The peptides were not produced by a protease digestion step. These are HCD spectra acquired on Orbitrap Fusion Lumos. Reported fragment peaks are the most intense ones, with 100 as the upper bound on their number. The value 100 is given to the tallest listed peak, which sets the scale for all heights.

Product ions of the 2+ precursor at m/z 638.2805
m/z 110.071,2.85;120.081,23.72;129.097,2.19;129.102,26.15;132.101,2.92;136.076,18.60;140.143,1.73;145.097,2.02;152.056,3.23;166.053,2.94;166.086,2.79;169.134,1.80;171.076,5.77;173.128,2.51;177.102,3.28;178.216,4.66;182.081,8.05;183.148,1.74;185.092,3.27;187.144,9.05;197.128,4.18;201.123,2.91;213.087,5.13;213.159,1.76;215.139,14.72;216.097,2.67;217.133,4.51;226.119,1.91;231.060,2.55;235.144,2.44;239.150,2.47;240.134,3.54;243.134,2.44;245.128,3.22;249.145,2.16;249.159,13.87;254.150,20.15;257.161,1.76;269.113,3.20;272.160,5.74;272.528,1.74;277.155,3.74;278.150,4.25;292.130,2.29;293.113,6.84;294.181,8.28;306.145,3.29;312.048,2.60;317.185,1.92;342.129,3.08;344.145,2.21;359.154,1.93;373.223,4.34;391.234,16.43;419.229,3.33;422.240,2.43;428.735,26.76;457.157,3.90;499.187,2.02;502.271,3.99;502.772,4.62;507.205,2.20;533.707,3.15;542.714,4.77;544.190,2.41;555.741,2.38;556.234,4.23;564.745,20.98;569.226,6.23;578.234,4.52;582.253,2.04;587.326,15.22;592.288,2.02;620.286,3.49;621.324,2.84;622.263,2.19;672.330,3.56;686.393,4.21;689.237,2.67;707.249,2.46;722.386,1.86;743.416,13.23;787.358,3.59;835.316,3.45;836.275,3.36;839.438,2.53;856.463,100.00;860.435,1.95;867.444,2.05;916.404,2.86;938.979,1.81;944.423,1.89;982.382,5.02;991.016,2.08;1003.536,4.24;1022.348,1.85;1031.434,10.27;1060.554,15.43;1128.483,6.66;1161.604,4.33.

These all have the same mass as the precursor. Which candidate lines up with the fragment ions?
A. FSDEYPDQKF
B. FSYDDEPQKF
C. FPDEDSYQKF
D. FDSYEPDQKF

FPDEDSYQKF (C).

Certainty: 0.99
Annotation: imm F at 120.08 | imm Y at 136.08 | y1 at 166.09 | a2 at 217.13 | b2 at 245.13 | y2-NH3 at 277.16 | y2 at 294.18 | int. PDE at 342.13 | y3 at 422.24 | int. PDED at 457.16 | int. PDEDS at 544.19 | b9^2 at 555.74 | y9-NH3^2 at 556.23 | y9^2 at 564.75 | y5 at 672.33 | int. PDEDSY at 707.25 | y6 at 787.36 | y7 at 916.40 | b8 at 982.38 | y8 at 1031.43 | y9 at 1128.48